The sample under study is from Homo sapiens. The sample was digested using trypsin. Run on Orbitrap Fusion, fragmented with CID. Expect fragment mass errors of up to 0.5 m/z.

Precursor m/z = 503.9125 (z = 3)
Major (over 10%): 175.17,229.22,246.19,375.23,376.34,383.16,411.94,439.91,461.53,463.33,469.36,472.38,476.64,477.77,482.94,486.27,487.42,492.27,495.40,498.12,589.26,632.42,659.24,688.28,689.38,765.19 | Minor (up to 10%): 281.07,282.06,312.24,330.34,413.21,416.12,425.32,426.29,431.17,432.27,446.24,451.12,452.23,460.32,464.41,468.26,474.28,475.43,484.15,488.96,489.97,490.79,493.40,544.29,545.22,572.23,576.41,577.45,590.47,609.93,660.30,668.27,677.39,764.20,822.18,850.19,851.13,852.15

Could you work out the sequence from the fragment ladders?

The precursor's neutral mass is 1508.716 Da, given m/z 503.9125 and charge 3+.

The y ions, taken from the C-terminus, build up from water plus a proton (19.018):
y1 175.17: +156.15 = R
y2 312.24: +137.07 = H
y3 425.32: +113.08 = L/I
y4 572.23: +146.91 = tentatively F, or M(+15.99)
y5 659.24: +87.01 = S
Spacing between the final y ion and MH+: 850.48 = a gap, left open

b-ion series, N-terminus onward, starting at 1.007 (a proton):
b2 474.28: +473.27 = a gap (could be D + E, or F + P, or L/I + M, or M(+15.99) + P, after taking off the terminal +229.16, in either order)
b3 589.26: +114.98 = D
b4 688.28: +99.02 = V

From b 688.28, y 659.24 and the neutral mass: 163.21 = Y

Reading, N- to C-terminus: [473.27 Da]DVYS[146.91 Da]LHR (unresolved stretches are given as masses). Each L may be isoleucine.

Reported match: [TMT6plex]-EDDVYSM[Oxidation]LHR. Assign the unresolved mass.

473.27 = [TMT6plex]-ED (calculated 473.232)
146.91 = M[Oxidation] (calculated 147.035)
Its calculated mass is 1508.713 Da, and the precursor gives 1508.716.

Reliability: secure
Identified fragments:
688.28	b(4)
589.26	b(3)
498.12	precursor-H2O+++
461.53	y(7)++
411.94	y(6)++
175.17	y(1)
689.38	b(4) iso1
659.24	y(5)
312.24	y(2)
426.29	b(5)++
330.34	y(5)++
576.41	y(9)++
425.32	y(3)
668.27	b(9)++
660.30	y(5) iso1
474.28	b(2)
572.23	y(4)
446.24	a(2)